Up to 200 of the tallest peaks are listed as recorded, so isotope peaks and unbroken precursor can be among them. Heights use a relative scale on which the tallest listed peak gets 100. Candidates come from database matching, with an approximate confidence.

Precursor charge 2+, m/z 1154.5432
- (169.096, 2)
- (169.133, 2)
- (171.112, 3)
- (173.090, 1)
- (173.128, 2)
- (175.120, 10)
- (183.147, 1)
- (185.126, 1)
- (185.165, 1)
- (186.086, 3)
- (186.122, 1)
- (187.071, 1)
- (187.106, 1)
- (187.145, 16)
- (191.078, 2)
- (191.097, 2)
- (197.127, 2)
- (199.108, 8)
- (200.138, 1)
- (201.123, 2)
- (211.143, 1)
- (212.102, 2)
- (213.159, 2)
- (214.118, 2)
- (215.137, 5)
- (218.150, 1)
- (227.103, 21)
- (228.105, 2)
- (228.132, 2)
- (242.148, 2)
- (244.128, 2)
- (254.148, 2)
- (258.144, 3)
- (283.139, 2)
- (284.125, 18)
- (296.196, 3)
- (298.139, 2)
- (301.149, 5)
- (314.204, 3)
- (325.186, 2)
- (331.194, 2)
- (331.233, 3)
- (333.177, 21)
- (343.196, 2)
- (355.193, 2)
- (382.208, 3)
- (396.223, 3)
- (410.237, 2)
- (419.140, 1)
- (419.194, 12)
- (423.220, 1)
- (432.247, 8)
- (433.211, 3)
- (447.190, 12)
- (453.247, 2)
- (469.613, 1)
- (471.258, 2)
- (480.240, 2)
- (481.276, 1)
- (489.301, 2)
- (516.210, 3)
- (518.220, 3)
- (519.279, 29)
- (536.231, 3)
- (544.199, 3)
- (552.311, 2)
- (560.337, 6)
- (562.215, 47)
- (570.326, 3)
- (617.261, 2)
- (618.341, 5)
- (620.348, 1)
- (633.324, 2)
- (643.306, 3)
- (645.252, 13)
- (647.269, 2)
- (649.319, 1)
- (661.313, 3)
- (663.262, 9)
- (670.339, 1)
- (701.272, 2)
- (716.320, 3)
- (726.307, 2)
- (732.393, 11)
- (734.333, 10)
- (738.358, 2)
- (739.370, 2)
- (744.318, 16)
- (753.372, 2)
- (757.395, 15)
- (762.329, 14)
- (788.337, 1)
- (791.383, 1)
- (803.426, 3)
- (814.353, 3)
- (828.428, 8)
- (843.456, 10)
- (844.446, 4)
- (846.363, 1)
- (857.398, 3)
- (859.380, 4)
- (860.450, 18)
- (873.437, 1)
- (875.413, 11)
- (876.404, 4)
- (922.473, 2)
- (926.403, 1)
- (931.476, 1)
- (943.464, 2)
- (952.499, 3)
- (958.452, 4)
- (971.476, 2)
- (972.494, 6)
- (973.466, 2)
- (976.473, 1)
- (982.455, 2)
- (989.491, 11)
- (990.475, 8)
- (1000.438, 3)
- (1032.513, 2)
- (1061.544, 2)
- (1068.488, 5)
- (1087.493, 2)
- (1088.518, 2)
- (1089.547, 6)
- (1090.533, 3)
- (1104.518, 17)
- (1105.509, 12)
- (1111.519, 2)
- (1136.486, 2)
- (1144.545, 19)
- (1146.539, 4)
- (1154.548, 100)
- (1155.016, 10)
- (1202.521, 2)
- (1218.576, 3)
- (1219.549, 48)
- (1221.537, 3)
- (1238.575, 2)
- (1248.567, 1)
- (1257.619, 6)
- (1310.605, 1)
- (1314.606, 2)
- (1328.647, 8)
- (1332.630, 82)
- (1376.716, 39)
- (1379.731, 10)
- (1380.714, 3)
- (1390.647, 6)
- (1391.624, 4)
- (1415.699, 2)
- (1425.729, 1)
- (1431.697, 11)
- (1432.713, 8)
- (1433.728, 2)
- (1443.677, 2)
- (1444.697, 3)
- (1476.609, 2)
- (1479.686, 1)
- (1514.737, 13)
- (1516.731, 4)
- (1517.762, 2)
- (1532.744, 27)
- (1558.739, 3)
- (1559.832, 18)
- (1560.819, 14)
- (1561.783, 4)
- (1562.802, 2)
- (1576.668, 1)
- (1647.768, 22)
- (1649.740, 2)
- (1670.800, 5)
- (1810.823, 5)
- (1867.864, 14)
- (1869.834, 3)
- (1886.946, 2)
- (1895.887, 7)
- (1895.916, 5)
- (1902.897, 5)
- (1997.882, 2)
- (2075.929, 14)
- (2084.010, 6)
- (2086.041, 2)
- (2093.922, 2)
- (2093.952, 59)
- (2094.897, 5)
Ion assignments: y3 (333.177); y4 (432.247); y5 (519.279); y6 (618.341); y7 (732.393); y8 (803.426); y9 (860.450); y10 (989.491); y11 (1104.518); y12 (1219.549); y13 (1332.630); y14 (1431.697); y15 (1532.744); y16 (1647.768); y17 (1810.823); y18 (1867.864); y20 (2093.952); b2 (215.137); b6 (661.313); b9 (976.473); b10 (1089.547); y2-H2O (258.144); y10-H2O (971.476); y11-NH3 (1087.493); y12-NH3 (1202.521); y13-H2O (1314.606); y15-H2O (1514.737); y20-H2O (2075.929); b2-H2O (197.127); b4-H2O (423.220); b5-H2O (480.240); b6-H2O (643.306); b8-H2O (859.380); b9-H2O (958.452); a2 (187.145); a6 (633.324); prec 2+ (1154.548); internal VS-H2O (169.096); internal TV-CO (173.128); internal LP-CO (183.147); internal VI-CO (185.165); internal AN (186.086); internal NV-CO (186.122); internal EG (187.071); internal VS (187.106); internal PE-CO (199.108); internal TV (201.123); internal LP (211.143); internal VI (213.159); internal NV (214.118); internal PE (227.103); internal SVG (244.128); internal NVS-H2O (283.139); internal PEG (284.125); internal NVS (301.149); internal VSVG (343.196); internal PEGY (447.190); internal PEGYD (562.215); internal PEGYDT (663.262); internal PE iso1 (228.105)
Likeliest peptide: TLPEGYDTVIDDEGANVSVGEK
Est. probability: 99%
Modified residues: none; Calculated mass: 2307.0754 Da; Cleavages seen: 17 of 21; Neutral mass: 2307.072 Da; Residues the ladder does not order: T1-L2, P3-E4, G20-K22

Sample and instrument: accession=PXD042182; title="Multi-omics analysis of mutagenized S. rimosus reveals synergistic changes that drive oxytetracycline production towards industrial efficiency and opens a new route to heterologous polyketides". The sample is from Streptomyces rimosus subsp. rimosus. Conditions of this sample: material: cells. Protein cleavage by trypsin. Note that the instrument was Q Exactive HF. The peak lists were processed by MaxQuant, which moves fragments of known charge to their 1+ m/z.